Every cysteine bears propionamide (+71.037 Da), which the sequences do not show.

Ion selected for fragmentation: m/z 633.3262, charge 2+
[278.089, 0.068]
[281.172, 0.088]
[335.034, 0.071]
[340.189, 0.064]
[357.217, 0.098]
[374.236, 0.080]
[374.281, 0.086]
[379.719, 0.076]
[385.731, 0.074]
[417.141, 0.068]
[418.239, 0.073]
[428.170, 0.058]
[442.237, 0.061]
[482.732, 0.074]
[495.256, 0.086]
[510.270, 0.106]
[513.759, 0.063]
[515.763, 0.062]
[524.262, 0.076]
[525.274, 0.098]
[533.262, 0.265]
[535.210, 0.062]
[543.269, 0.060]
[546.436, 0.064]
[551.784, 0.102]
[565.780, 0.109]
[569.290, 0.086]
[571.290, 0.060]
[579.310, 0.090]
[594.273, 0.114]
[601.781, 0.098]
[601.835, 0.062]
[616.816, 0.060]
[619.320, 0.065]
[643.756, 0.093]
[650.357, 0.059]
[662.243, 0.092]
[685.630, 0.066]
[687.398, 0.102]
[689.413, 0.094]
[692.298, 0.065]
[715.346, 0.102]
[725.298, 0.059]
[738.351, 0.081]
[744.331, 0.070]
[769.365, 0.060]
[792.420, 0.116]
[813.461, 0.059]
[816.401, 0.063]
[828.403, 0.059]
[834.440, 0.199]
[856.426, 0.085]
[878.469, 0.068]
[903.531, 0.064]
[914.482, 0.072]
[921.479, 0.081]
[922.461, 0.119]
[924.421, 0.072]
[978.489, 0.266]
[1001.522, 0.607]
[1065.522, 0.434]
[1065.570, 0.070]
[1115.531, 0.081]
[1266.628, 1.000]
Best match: VTSGSM(+15.99)EALNLK (confidence 99%)
Mods: oxidation on M6
Precursor mass error: +3.6 ppm
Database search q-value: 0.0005
Peak assignments: y3-17 357.217; y3 374.236; y10-18^2 524.262; y10^2 533.262; y6 687.398; b9-64 828.403; y7 834.440; y8 921.479; y9 978.489; y10-64 1001.522; y10 1065.522

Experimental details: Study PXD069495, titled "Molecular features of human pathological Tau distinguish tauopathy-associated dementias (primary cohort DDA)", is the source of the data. Taxon: Homo sapiens. Proteolytic enzyme: trypsin. MS used: timsTOF Pro.